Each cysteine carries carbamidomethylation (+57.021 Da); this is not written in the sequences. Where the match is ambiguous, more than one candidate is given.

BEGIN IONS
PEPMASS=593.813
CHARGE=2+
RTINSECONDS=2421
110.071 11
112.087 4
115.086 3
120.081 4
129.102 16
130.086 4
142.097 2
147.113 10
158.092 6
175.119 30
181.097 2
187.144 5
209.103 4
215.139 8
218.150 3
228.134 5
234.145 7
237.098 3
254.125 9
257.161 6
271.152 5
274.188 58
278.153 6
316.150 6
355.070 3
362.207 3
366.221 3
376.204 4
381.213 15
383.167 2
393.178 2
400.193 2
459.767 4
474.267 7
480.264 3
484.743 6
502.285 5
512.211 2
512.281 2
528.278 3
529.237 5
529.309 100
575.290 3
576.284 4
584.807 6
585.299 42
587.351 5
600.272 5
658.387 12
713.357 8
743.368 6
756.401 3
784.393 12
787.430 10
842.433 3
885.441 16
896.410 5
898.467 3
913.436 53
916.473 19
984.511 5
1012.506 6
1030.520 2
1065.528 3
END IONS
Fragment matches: {"274.188": "y2+", "913.436": "b8+", "585.299": "prec-NH3++", "175.119": "y1+", "916.473": "y8+", "885.441": "a8+", "658.387": "y6+", "784.393": "b7+", "787.430": "y7+", "254.125": "b2-NH3+", "713.357": "b6+", "474.267": "y4+", "1012.506": "b9+", "257.161": "y2-NH3+", "158.092": "y1-NH3+", "584.807": "prec-H2O++", "271.152": "b2+", "896.410": "b8-NH3+", "587.351": "y5+", "529.237": "b4+", "600.272": "b5+", "984.511": "a9+", "112.087": "Imm-R-NH3", "898.467": "y8-H2O+", "756.401": "a7+", "528.278": "y9-NH3++", "512.211": "b4-NH3+", "383.167": "b3-NH3+", "400.193": "b3+"}
Ranked matches:
* NREEALAEVR - 99%
Calculated monoisotopic mass: 1185.6102 Da | Share of listed intensity explained: 56% | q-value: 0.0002 | Protein match: DUF1015 family protein (GQ588_01345, A0A857DFU2) | Protein positions: 29-38 | Peptide ends: one end was not made by the enzyme | Order taken from the database: N1-R2

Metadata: The specimen is from Dehalobacter restrictus. The sample was digested using trypsin. Instrument: Orbitrap Exploris 480 (fragmentation by HCD).